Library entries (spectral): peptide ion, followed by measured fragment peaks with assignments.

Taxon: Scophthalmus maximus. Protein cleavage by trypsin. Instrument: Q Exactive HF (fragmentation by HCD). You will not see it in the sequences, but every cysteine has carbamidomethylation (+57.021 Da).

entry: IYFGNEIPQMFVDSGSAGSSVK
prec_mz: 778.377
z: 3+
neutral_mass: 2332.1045
peakList:
  894.417: 100  # y10
  120.081: 92  # Imm-F
  993.485: 49  # y11
  847.440: 42
  226.119: 42  # PQ internal
  837.416: 39  # b7
  136.076: 34  # Imm-Y
  748.854: 31  # y15^2
  1140.549: 31  # y12
  1062.525: 31  # b9
  692.357: 31  # y8
  249.159: 26  # a2
  974.509: 25
  724.328: 24  # b6
  159.092: 24
  820.389: 23  # b7-NH3
  940.487: 22
  1193.560: 20  # b10
  286.139: 20
  941.502: 19
  254.151: 18
  1271.585: 18  # y13
  357.160: 18  # PQM internal
  817.942: 17
  1141.577: 17
  740.875: 16
  147.112: 15  # y1
  1194.581: 15
  743.446: 15
  754.885: 14
  115.087: 14
  790.921: 14
  477.270: 14  # y5
  941.190: 14
  974.995: 14
  129.102: 14  # y1-H2O
  110.071: 13
  635.339: 13  # y7
  212.103: 13
  277.155: 13  # b2
  1509.748: 13
  760.416: 13
  761.386: 13  # y9-H2O
  211.144: 12  # IP internal
  718.333: 12
  788.458: 12
  650.011: 12
  809.420: 12  # a7
  1496.705: 12  # y15
  183.149: 12  # IP-CO internal
  175.119: 12
  790.418: 11
  323.135: 11
  1272.606: 11
  842.507: 11
  859.454: 10
  997.016: 10
  926.483: 10
  858.965: 10
  817.441: 10
  650.337: 10
  1038.532: 9
  679.308: 9
  876.423: 9
Reliability: confident

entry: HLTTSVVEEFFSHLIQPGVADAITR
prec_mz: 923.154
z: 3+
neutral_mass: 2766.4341
peakList:
  899.495: 100  # y9
  251.150: 99  # b2
  1259.157: 73  # y23^2
  110.071: 68  # Imm-H
  223.155: 56  # a2
  1140.639: 51  # y11
  1027.553: 47  # y10
  814.408: 32  # b14^2
  934.981: 28  # b16^2
  757.868: 26  # b13^2
  917.151: 24  # precursor-H2O^3
  870.951: 24  # b15^2
  120.081: 20  # Imm-F
  1253.720: 19  # y12
  1316.199: 19
  748.862: 17  # b13-H2O^2
  1377.677: 16  # b12
  1208.634: 14  # y22^2
  460.290: 14  # y4
  1315.737: 14
  352.199: 11  # b3
  1065.053: 11  # y19^2
  1158.107: 10  # y21^2
  744.369: 9
  1619.811: 9
  1010.530: 9  # y10-NH3
  871.941: 9
  996.504: 9  # b9
  1250.639: 9  # y23-NH3^2
  1490.764: 8
  805.404: 8  # b14-H2O^2
  646.345: 8  # y6
  695.894: 8  # y13^2
  621.337: 8  # b6-H2O
  1477.810: 7  # y14
  802.439: 7  # y8
  410.204: 7
  743.866: 7
  1390.741: 7
  918.469: 7
  1359.666: 7  # b12-H2O
  1618.793: 7
  639.346: 7  # b6
  1143.591: 7
  175.119: 7  # y1
  862.445: 6
  739.421: 6  # y14^2
  738.407: 6  # b7
  290.162: 6
  1114.589: 5  # y20^2
  951.517: 5
  800.414: 5
  186.124: 5  # y3-H2O^2
  1391.775: 5
  1202.613: 5
  867.452: 5  # b8
  1015.524: 5  # y18^2
  1250.147: 5  # y23-H2O^2
  159.092: 5
  1177.590: 4
  138.066: 4
  856.953: 4
  441.143: 4
  921.483: 4
Reliability: confident

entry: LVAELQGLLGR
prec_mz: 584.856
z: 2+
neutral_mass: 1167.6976
peakList:
  235.108: 100
  136.076: 72
  907.525: 49
  616.402: 44
  956.553: 39  # y9
  744.461: 39
  120.081: 32
  503.319: 30
  185.165: 28  # a2
  263.103: 28
  390.234: 26
  727.436: 23
  234.145: 22
  199.181: 22
  292.129: 22
  213.160: 18  # b2
  941.475: 17
  207.113: 16
  756.472: 13  # y7
  643.387: 13  # y6
  786.448: 12
  933.519: 12
  602.327: 12
  515.329: 12  # y5
  715.408: 11
  129.102: 10
  885.518: 9  # y8
  181.097: 9
  227.176: 8
  426.167: 7
  147.113: 7
  940.464: 7
  175.119: 7  # y1
  454.269: 7
  182.081: 6
  405.213: 5
  284.196: 5  # b3
  691.417: 5
  382.176: 5
  333.214: 5
  201.123: 5
  270.147: 5
  283.131: 5
  398.242: 5
  173.129: 5
  473.284: 5
  345.225: 5  # y3
  363.730: 5
  265.119: 5
  175.087: 5
  211.145: 4
  201.087: 4
  554.225: 4
  726.453: 4
  217.097: 4
  110.071: 4
  667.313: 4
  1055.610: 4  # y10
  809.427: 4
  872.489: 4
  252.134: 4
  232.141: 4  # y2
  216.136: 4
  413.241: 3  # b4
Reliability: confident

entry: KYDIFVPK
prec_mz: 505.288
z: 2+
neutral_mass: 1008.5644
peakList:
  587.278: 100
  783.400: 66
  244.166: 56  # y2
  795.404: 50
  169.133: 49
  136.076: 47  # Imm-Y
  129.102: 46  # y1-H2O
  216.098: 46
  199.180: 34
  696.335: 34
  197.129: 33
  719.376: 27
  294.142: 26
  766.413: 18  # b6
  147.113: 18  # y1
  881.477: 17  # y7
  906.433: 12
  181.097: 12
  830.408: 12
  226.155: 11  # y2-H2O
  181.061: 11
  392.205: 11
  496.778: 10  # precursor-NH3^2
  718.409: 10  # y6
  120.081: 9  # Imm-F
  420.225: 8
  549.265: 8
  227.176: 7
  333.191: 7
  247.144: 6
  453.231: 6
  667.351: 6  # b5
  738.418: 6  # a6
  491.263: 6
  376.188: 6  # DIF internal
  473.721: 5
  130.086: 5  # y1-NH3
  539.252: 5  # YDIF internal
  110.071: 5
  292.130: 5
  475.255: 5  # DIFV internal
  847.434: 4
  159.092: 4
  686.346: 4
  650.323: 4  # b5-NH3
  315.168: 4
  604.354: 4
  166.054: 4
  531.266: 4
  639.343: 3
  187.109: 3
  603.389: 3  # y5
  694.351: 3
  749.383: 3  # b6-NH3
  415.215: 3
  573.270: 3
  638.314: 3
  343.236: 3  # y3
  147.044: 3
  175.119: 3
  361.183: 3
  621.312: 3
  610.331: 3
  360.226: 3  # IFV internal
Reliability: confident

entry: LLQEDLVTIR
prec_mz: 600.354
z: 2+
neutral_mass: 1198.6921
peakList:
  973.532: 100  # y8
  199.180: 83  # a2
  157.134: 77
  845.472: 77  # y7
  259.092: 60
  716.429: 56  # y6
  478.264: 52  # y8-H2O^2
  185.129: 45
  358.161: 42  # EDL internal
  372.177: 42
  243.134: 41
  831.455: 39
  229.118: 33
  120.081: 32
  1015.575: 32
  389.258: 31
  256.166: 31
  215.139: 29
  501.219: 29
  354.166: 26
  488.320: 25  # y4
  956.504: 25  # y8-NH3
  340.152: 24  # EDL-H2O internal
  136.076: 24
  175.119: 23  # y1
  241.082: 22
  110.071: 20
  227.176: 20  # b2
  201.123: 19
  225.124: 18
  156.077: 17
  166.053: 17
  944.549: 15
  398.203: 14
  187.144: 14
  469.190: 14
  242.150: 13
  773.420: 13
  129.102: 12
  502.298: 12
  471.244: 12
  127.087: 11
  258.109: 11
  147.113: 11
  483.210: 11
  197.129: 10
  159.092: 10
  674.352: 10
  185.165: 10
  330.167: 10
  555.268: 9
  213.087: 9
  487.202: 9
  955.512: 9  # y8-H2O
  312.156: 9
  615.379: 9
  270.110: 9
  443.252: 9
  441.199: 9
  426.216: 9
  1086.605: 8  # y9
  984.485: 8
  837.465: 8
  182.081: 8
Reliability: confident

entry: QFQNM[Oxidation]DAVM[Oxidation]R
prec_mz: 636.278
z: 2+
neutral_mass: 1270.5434
peakList:
  627.294: 100
  595.274: 69
  543.280: 61
  627.782: 53
  948.489: 37
  868.370: 35  # y7
  618.297: 32
  231.113: 30
  804.368: 27  # y7-CH4SO
  110.071: 26
  175.119: 24  # y1
  563.276: 24
  248.140: 23  # a2
  818.444: 23
  947.486: 23
  607.287: 22  # y5
  626.811: 22
  604.306: 22
  932.419: 20  # y8-CH4SO
  322.154: 19  # y2
  542.778: 18
  492.259: 18  # y4
  387.166: 17  # b3-NH3
  996.427: 17  # y8
  276.134: 15  # b2
  129.102: 15
  421.222: 15  # y3
  120.081: 15  # Imm-F
  600.298: 14
  259.107: 13  # b2-NH3
  754.322: 13  # y6
  323.146: 12
  258.123: 11  # b2-H2O
  587.259: 11
  514.755: 11
  586.761: 10
  571.781: 10
  489.709: 9  # y8-H2O^2
  689.405: 9
  1085.523: 9
  428.264: 8  # y4-CH4SO
  690.299: 8
  740.369: 8
  572.253: 8  # y9^2
  817.443: 8
  619.276: 8
  258.156: 8  # y2-CH4SO
  136.075: 7
  147.113: 7
  305.134: 7
  603.801: 7
  946.485: 7
  230.130: 7
  626.316: 7
  979.407: 7  # y8-NH3
  590.330: 7
  404.194: 7  # b3
  1028.504: 7
  880.377: 6
  915.402: 6
  583.271: 6
  457.710: 6
  574.266: 6
  746.255: 6
Reliability: confident